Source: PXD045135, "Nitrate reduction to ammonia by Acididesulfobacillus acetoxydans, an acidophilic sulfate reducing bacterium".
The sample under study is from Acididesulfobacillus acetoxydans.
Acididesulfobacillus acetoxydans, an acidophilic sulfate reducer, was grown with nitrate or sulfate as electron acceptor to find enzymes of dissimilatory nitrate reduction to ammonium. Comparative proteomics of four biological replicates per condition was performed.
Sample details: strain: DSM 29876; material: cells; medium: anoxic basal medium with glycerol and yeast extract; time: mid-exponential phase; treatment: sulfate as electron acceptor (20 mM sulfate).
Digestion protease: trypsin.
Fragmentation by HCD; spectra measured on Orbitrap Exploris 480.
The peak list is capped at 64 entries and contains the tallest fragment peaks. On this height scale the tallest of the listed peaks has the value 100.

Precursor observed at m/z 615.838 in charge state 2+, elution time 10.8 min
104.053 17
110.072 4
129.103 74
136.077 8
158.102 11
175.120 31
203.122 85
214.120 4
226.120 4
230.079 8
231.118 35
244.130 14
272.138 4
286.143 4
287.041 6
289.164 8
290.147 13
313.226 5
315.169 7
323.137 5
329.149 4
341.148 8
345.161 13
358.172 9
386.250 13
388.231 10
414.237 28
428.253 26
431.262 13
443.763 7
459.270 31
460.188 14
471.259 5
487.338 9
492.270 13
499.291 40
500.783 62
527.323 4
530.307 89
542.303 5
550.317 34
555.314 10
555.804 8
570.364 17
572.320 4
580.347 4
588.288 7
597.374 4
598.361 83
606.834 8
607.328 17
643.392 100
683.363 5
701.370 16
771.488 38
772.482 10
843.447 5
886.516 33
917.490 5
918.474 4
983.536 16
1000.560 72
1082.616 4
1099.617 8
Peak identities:
175.120  y1 +R
289.164  y2 +N
388.231  y3 +V
459.270  y4 +A
530.307  y5 +A
643.392  y6 +L
771.488  y7 +K
386.250  y7 2+
886.516  y8 +D
443.763  y8 2+
1000.560  y9 +N
500.783  y9 2+
550.317  y10 2+ +V
231.118  b2 +MV
345.161  b3 +N
460.188  b4 +D
588.288  b5 +K
701.370  b6 +L
843.447  b8 +AA
272.138  y2-NH3
983.536  y9-NH3
492.270  y9-NH3 2+
683.363  b6-H2O
203.122  a2
606.834  p-H2O 2+
607.328  p-NH3 2+
214.120  int. VN
230.079  int. ND
244.130  int. DK
313.226  int. KLA
329.149  int. VND
358.172  int. NDK
428.253  int. DKLA
471.259  int. NDKL
104.053  Imm-M
Interpretation: MVNDKLAAVNR (99%)
Modified residues: none
Formula: C51H91N17O16S
Calculated monoisotopic mass: 1229.6550 Da
Backbone bonds with an ion: 10 of 10
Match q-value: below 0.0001
Protein match: Methyl-accepting chemotaxis (MCP) signaling domain protein (DEACI_0269, A0A8S0VVJ5)